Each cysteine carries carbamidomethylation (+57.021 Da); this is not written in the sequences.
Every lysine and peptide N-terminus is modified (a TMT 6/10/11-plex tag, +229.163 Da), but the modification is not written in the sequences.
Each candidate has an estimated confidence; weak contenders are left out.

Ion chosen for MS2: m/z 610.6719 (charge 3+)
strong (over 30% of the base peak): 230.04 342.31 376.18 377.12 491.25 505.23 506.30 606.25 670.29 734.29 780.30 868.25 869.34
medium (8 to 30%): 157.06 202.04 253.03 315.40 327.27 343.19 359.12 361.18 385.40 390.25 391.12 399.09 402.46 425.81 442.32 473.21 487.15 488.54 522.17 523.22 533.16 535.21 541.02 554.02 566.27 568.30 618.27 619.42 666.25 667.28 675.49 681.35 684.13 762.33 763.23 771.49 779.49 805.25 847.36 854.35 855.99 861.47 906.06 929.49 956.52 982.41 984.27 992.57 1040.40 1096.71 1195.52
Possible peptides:
1) SS(ph)LSIALSSGLEK	55%
2) S(ph)SLSIALSSGLEK	40%
Same sequence; the site is what is uncertain.
Neutral mass: 1828.994 Da
Peak labels for the first candidate: 253.03 y2(2+) | 359.12 y1-NH3 | 376.18 y1 | 442.32 b7-H3PO4(2+) | 487.15 y2-H2O | 491.25 b7(2+) | 505.23 y2 | 535.21 b8(2+) | 618.27 y3 | 666.25 b4-H2O | 675.49 y4 | 684.13 b4 | 762.33 y5 | 868.25 b6 | 869.34 b6 isotope

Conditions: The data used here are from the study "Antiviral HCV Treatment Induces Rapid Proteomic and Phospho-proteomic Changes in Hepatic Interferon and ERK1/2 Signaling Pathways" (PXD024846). The material is from Homo sapiens. Data were collected on Orbitrap Fusion. MS2 resolution: low (0.5 m/z tolerance).